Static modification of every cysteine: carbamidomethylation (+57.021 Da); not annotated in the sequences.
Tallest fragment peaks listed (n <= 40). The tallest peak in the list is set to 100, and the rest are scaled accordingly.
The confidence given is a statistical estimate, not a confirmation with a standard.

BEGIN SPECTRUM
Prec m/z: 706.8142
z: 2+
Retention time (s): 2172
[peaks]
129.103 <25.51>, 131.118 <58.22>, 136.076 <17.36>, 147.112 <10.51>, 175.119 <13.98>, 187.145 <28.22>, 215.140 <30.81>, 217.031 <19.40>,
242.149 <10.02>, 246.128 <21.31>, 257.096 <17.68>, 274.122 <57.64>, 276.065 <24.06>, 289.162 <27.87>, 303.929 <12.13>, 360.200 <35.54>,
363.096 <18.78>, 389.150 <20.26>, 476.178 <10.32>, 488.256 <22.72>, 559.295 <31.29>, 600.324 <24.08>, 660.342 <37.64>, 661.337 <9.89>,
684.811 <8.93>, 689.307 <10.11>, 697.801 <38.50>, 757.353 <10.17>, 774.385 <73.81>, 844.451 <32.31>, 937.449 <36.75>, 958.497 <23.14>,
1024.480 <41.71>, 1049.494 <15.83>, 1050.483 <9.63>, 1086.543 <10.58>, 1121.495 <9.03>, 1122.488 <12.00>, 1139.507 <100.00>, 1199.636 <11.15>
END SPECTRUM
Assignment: LCDSYNTAQAGGR
P(correct): 99%
Modifications: only the fixed ones; Molecular formula: C56H89N19O22S; Calculated mass: 1411.6150 Da; Error: -0.8 ppm; Explained intensity: 60%; Bonds covered: 10 of 12; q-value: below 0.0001; Protein: RING finger and CHY zinc finger domain-containing protein 1 (Rchy1, Q9CR50); Residues: 242-254; Protein's organism: Mus musculus; Precursor neutral mass: 1411.614 Da; Order not shown by the fragments: L1-C2
Peak identities: y1 at 175.119 | y3 at 289.162 | y4 at 360.200 | y5 at 488.256 | y6 at 559.295 | y7 at 660.342 | y8 at 774.385 | y9 at 937.449 | y10 at 1024.480 | y11 at 1139.507 | b2 at 274.122 | b3 at 389.150 | b4 at 476.178 | y8-NH3 at 757.353 | y11-H2O at 1121.495 | y11-NH3 at 1122.488 | a2 at 246.128 | internal CD at 276.065 | internal CDS at 363.096 | imm. Y at 136.076

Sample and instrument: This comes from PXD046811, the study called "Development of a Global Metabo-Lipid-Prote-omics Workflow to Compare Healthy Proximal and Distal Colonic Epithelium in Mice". The sample analysed here came from Mus musculus. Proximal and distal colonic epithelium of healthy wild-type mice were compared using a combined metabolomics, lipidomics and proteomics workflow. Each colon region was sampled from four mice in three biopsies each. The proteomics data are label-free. Proteins were proteolysed with trypsin. Setup: Q Exactive HF-X, HCD.